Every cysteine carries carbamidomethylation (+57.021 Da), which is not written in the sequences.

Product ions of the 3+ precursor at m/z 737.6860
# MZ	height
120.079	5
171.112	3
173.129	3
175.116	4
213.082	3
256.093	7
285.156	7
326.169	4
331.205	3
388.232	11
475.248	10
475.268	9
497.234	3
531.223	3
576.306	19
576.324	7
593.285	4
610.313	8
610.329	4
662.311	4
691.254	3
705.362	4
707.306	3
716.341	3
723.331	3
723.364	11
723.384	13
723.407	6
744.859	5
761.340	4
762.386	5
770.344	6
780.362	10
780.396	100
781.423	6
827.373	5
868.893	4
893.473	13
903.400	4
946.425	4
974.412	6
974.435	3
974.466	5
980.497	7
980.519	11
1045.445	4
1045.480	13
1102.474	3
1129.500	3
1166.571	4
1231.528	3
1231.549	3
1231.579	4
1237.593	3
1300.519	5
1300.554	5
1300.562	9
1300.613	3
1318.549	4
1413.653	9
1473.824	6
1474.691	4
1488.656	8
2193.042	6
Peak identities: 175.116 -> y1 +R | 331.205 -> y3 +GV | 388.232 -> y4 +G | 475.268 -> y5 +S | 576.306 -> y6 +T | 723.384 -> y7 +F | 780.396 -> y8 +G | 893.473 -> y9 +L | 980.519 -> y10 +S | 1166.571 -> y12 +GE | 1237.593 -> y13 +A | 171.112 -> b2 +VA | 285.156 -> b3 +N | 497.234 -> b5 +PD | 610.313 -> b6 +L | 770.344 -> b7 +C | 827.373 -> b8 +G | 974.435 -> b9 +F | 1045.480 -> b10 +A | 1102.474 -> b11 +G | 1231.549 -> b12 +E | 1318.549 -> b13 +S | 1488.656 -> b15 +LG | 705.362 -> y7-18 | 762.386 -> y8-18 | 593.285 -> b6-17 | 1300.562 -> b13-18 | 1413.653 -> b14-18 | 213.082 -> int. PD | 326.169 -> int. PDL | 120.079 -> immonium F
Sequence: VANPDLCGFAGESLGFTSGGVR, 0.99
Formula: C95H147N27O32S
Theoretical neutral mass: 2210.0426 Da
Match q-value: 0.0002
Observed mass: 2210.036 Da
Order taken from the database: V1-A2, P4-D5, G20-V21

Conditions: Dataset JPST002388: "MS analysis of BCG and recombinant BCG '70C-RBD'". Sample conditions: organism: Mycobacterium bovis BCG; medium: Sauton medium; extract: SDS-PAGE gel band, in-gel trypsin digest. The peptides come from proteins digested with trypsin. Measurements were performed with TripleTOF 5600 as the instrument.